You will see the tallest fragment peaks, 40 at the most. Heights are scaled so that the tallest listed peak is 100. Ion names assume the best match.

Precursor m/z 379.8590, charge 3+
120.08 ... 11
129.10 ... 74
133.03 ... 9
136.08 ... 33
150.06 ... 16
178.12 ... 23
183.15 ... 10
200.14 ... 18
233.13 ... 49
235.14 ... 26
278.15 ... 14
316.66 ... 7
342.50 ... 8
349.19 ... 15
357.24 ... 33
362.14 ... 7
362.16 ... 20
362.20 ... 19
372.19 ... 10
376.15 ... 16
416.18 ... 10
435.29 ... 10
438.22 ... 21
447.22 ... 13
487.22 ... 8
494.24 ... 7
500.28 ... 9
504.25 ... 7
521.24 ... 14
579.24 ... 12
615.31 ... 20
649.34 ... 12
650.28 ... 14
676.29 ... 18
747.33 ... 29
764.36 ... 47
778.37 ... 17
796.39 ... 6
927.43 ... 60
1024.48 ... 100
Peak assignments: y1 at 150.06, y2 at 278.15, y3 at 349.19, y5 at 521.24, y6 at 649.34, y7 at 764.36, y8 at 927.43, y9 at 1024.48, y6-NH3 2+ at 316.66, y7-NH3 at 747.33, a2 at 183.15, AK internal at 200.14, KGDA internal at 372.19, PYD internal at 376.15, DKGD internal at 416.18, PYDK internal at 504.25, PYDKGD internal at 676.29, Imm-Y at 136.08
Match: IPYDKGDAKM (99%)
PTMs: none | Theoretical neutral mass: 1136.5536 Da | Precursor mass error: +1.4 ppm | Explained intensity: 51% | Backbone bonds with an ion: 8 of 9 | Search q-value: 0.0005 | Protein: Inositol 1,4,5-trisphosphate-gated calcium channel ITPR3 (ITPR3, Q14573) | Location: 1212-1221 | Residues the ladder does not order: G6-D7

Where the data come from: The sample was taken from Homo sapiens. Sample conditions: material: primary tumor tissue (rectum); clinical group: rectum adenocarcinoma; extract: HLA class I peptides (W6/32 immunoprecipitation). Peptides analyzed as is, no protease digest. Instrument: Orbitrap Ascend.